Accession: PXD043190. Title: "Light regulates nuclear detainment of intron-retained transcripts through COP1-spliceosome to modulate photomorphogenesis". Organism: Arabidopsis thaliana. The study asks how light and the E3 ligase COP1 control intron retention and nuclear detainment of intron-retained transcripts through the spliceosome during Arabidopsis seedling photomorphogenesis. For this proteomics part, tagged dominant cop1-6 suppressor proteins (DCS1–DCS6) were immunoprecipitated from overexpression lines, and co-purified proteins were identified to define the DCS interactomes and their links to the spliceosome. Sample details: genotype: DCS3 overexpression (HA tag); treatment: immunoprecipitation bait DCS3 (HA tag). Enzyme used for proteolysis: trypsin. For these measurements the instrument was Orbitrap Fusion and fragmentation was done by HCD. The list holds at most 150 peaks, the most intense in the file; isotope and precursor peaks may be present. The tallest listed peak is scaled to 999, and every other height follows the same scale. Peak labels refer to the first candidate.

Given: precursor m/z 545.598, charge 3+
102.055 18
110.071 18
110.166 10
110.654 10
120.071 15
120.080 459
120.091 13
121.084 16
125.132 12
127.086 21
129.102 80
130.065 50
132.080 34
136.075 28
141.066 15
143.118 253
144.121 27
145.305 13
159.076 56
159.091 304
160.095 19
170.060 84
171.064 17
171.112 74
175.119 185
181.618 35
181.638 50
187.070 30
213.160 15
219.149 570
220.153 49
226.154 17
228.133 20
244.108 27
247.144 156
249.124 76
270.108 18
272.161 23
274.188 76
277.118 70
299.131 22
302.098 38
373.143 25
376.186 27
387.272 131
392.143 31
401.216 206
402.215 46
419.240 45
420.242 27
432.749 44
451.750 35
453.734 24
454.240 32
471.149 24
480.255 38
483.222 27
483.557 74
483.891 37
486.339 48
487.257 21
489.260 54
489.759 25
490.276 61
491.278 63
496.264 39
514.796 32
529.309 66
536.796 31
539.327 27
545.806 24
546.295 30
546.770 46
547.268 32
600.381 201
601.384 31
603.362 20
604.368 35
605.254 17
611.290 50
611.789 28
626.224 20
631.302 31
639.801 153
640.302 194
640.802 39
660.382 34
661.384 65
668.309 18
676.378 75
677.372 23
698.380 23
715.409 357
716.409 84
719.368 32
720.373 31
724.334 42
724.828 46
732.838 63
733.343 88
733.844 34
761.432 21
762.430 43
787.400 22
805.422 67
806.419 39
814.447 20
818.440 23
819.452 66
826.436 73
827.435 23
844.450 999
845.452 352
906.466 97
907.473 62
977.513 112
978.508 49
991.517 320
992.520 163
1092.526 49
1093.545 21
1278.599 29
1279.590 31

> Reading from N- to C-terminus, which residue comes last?
R, arginine.

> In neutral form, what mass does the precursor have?
The m/z less the proton mass (1.00728), all multiplied by 3, is 1633.772 Da.

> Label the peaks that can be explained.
{"175.12": "y1 +R", "401.22": "y3 +PE", "529.31": "y4 +K", "676.38": "y5 +F", "805.42": "y6 +E", "906.47": "y7 +T", "453.73": "y7^2+", "977.51": "y8 +A", "489.26": "y8^2+", "1092.53": "y9 +D", "611.29": "y10^2+ +E", "1278.60": "y11 +G", "639.80": "y11^2+", "732.84": "y12^2+ +W", "171.11": "b2 +AV", "787.40": "y6-H2O", "480.26": "y8-H2O^2+", "724.33": "y12-NH3^2+", "143.12": "a2", "302.10": "int GED", "102.06": "imm(E)", "120.08": "imm(F)", "159.09": "imm(W)", "121.08": "imm(F) iso1", "144.12": "a2 iso1", "160.10": "imm(W) iso1", "402.22": "y3 iso1", "489.76": "y8^2+ iso1", "611.79": "y10^2+ iso1", "640.30": "y11^2+ iso1", "640.80": "y11^2+ iso2", "733.34": "y12^2+ iso1", "733.84": "y12^2+ iso2", "806.42": "y6 iso1", "907.47": "y7 iso1", "978.51": "y8 iso1"}

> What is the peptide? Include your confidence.
AVWGEDATEFKPER
Confidence: very high
Apparently also in the isolation window: VFEDNVLVR/2 at m/z 545.80, with b2 247.14, y2 274.19, b3 376.19, y3 387.27, y4 486.34, y5 600.38, b5 605.25, y6 715.41, y7 844.45, y8 991.52